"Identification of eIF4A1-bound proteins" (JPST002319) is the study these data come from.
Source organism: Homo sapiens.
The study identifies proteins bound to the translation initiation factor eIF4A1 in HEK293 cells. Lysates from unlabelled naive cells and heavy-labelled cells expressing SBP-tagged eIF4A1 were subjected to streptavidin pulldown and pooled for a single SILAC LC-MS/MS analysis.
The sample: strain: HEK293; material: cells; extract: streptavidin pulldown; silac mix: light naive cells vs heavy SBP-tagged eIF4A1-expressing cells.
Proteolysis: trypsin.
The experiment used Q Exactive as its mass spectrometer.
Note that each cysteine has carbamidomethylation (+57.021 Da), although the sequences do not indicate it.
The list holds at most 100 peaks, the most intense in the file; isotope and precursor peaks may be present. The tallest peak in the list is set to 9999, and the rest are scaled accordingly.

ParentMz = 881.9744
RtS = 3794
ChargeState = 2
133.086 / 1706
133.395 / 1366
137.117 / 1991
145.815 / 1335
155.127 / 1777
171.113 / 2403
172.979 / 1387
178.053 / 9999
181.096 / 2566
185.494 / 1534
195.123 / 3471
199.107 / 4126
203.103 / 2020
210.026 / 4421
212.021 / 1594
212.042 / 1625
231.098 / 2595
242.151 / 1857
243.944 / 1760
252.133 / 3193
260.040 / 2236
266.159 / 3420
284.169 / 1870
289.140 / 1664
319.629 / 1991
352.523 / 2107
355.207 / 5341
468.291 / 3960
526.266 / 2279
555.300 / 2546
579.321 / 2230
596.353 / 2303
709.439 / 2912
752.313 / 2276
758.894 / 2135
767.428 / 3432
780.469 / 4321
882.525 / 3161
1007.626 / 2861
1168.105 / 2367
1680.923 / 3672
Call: TEPTAQQNLALQLAEK(+8)
Reliability: 0.99
Precursor mass error: -0.6 ppm; Explained intensity: 33%; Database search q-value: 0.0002; Precursor neutral mass: 1761.934 Da; Stretches of unproven order: T1-E2, P3-L9
Assignments: y1 (155.127); y2 (284.169); y3 (355.207); y4 (468.291); y5 (596.353); y6 (709.439); y7 (780.469); b2 (231.098); y1-H2O (137.117); y2-H2O (266.159); y5-NH3 (579.321); a2 (203.103); int. PTAQQ (526.266)